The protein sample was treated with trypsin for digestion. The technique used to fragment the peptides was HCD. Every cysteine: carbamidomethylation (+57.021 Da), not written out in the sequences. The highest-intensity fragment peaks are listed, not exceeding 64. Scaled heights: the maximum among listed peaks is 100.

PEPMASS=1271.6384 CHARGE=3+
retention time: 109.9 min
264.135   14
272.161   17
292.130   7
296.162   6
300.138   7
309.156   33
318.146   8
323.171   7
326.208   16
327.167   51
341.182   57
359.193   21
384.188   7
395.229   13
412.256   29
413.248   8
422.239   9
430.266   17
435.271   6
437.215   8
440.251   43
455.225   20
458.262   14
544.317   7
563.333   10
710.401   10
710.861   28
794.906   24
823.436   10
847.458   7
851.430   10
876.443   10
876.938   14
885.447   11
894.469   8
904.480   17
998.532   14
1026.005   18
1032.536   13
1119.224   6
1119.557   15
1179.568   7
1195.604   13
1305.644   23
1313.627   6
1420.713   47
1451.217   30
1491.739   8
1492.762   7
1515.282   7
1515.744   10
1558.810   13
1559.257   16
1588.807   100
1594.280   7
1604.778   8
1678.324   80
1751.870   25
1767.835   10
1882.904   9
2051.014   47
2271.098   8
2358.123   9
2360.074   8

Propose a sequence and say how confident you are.
TGLSVPAASGAPYGLLSGYPAMYPAPQYQGHFQLFR (confident, 99%)

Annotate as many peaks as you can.
1588.807: y13 | 1678.324: y31++ | 341.182: b4-H2O | 327.167: internal PAAS | 1420.713: y11 | 2051.014: y17 | 440.251: b5-H2O | 1451.217: y25++ | 710.861: y11++ | 1751.870: y14 | 794.906: y13++ | 359.193: b4 | 455.225: internal PAASGA | 1026.005: y17++ | 904.480: y7 | 430.266: a5 | 272.161: b3 | 458.262: b5 | 264.135: internal QY-CO | 876.938: y14++ isotope | 1195.604: y9 | 1032.536: y8 | 876.443: y14++ | 710.401: y5 | 823.436: b10-H2O | 563.333: y4 | 2358.123: y20 | 1882.904: y15 | 894.469: b11-H2O | 318.146: internal PYG | 1491.739: y12 | 2271.098: y19 | 292.130: internal QY | 300.138: internal PAM | 1594.280: y29++ | 544.317: internal PYGLL | 847.458: y6 | 384.188: internal PAASG | 1179.568: y20++ | 435.271: y3

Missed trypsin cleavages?
No missed sites.